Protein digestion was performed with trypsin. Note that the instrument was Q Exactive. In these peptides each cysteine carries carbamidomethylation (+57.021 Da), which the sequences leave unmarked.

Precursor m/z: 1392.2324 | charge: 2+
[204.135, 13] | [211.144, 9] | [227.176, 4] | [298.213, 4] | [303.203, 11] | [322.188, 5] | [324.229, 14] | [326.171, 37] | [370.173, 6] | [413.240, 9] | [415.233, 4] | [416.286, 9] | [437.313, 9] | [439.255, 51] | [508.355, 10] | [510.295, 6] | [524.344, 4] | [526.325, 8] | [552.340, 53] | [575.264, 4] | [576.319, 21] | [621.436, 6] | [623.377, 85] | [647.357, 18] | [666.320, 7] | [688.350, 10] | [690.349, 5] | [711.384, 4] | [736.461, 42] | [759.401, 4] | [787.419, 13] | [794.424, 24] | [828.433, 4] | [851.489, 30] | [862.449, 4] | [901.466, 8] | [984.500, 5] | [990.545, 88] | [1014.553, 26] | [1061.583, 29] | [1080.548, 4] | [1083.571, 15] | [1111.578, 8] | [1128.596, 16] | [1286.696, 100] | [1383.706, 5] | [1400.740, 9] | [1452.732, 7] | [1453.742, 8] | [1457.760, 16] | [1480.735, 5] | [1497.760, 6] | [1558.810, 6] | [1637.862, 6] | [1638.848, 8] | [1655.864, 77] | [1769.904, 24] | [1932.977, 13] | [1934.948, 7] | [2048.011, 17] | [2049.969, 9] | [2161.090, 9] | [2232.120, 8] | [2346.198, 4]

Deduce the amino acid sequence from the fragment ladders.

The precursor m/z of 1392.2324 at charge 2+ translates to a neutral mass of 2782.450 Da.

Reading from the C-terminal end, the y series starts at water plus a proton (19.018):
y2 204.135: +185.117 = a mass that would fit G + K
y3 303.203: +99.068 = V
y4 416.286: +113.083 = L/I
y5 576.319: +160.033 = C(+57.02)
y6 647.357: +71.038 = A
y7 794.424: +147.067 = F
y9 990.545: +196.121 = a mass that would fit P + V
y10 1061.583: +71.038 = A
y12 1286.696: +225.113 = a mass that would fit P + Q
y13 1400.740: +114.044 = N
y14 1457.760: +57.020 = G
y15 1558.810: +101.050 = T
y16 1655.864: +97.054 = P
y17 1769.904: +114.040 = N
y18 1932.977: +163.073 = Y
y19 2048.011: +115.034 = D
y20 2161.090: +113.079 = L/I
y21 2232.120: +71.030 = A
End of the y ladder to MH+: 551.34 = residues left unassigned

Take a proton (1.007) as the start and read the b series from the N-terminus:
b? 326.171: +325.164 = residues left unassigned
b? 439.255: +113.084 = L/I
b? 552.340: +113.085 = L/I
b? 623.377: +71.037 = A
b? 736.461: +113.084 = L/I
b? 851.489: +115.028 = D
b? 1014.553: +163.064 = Y
b? 1128.596: +114.043 = N
b? 1383.706: +255.110 = residues left unassigned
b? 1497.760: +114.054 = N

That gives [gap 325.164]LLALDYNPTGN[gap 225.113]A[gap 196.121]FACLV[gap 185.117]; these steps do not settle the rest. Mass does not tell L from I, so L stands for either.

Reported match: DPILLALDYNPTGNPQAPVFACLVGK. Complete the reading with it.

325.164 = DPI (calculated 325.164)
225.113 = PQ (calculated 225.111)
196.121 = PV (calculated 196.121)
185.117 = GK (calculated 185.116)
Calculated mass 2782.436 Da; observed 2782.450 Da.

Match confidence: 0.99
Identified fragments:
1286.696: y12
990.545: y9
623.377: b6
1655.864: y16
552.340: b5
439.255: b4
736.461: b7
326.171: b3
851.489: b8
1061.583: y10
1014.553: b9
1769.904: y17
794.424: y7
576.319: y5
647.357: y6
2048.011: y19
1457.760: y14
1128.596: b10
324.229: internal PIL
204.135: y2
1932.977: y18
303.203: y3
508.355: internal PILLA
688.350: internal PVFACL
1400.740: y13
2161.090: y20
437.313: internal PILL
211.144: internal PI
413.240: internal LALD
416.286: y4
1638.848: y16-NH3
1111.578: b10-NH3
2232.120: y21
1497.760: b14
1637.862: y16-H2O
1558.810: y15
621.436: internal PILLAL
370.173: internal NPTG
1383.706: b13
1480.735: b14-NH3
524.344: a5
828.433: y16++
415.233: internal APVF
227.176: internal IL
575.264: internal PVFAC
298.213: internal LLA